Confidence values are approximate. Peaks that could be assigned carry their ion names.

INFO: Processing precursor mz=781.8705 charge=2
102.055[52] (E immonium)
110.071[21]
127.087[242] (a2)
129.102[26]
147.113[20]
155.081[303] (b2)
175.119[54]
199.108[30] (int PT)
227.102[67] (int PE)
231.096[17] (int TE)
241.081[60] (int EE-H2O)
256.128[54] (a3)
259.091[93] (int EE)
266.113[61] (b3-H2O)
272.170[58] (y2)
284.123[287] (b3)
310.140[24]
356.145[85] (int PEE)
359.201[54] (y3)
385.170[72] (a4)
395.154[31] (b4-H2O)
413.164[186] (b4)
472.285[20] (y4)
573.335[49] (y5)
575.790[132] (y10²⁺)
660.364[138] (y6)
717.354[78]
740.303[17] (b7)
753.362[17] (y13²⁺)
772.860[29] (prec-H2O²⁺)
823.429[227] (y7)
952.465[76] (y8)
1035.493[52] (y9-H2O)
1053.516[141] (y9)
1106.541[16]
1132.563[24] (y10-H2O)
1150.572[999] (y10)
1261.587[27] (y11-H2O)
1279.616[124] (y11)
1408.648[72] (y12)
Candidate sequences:
1. GPEEPTEYSTISRP (prob. 0.99)
Theoretical neutral mass: 1561.7260 Da
Precursor mass error: +0.3 ppm
Bonds covered: 12 of 13
From protein: CMRF35-like molecule 1 (CD300LF, Q8TDQ1)
Species: Homo sapiens

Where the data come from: Organism: Homo sapiens. Fragmentation type: HCD.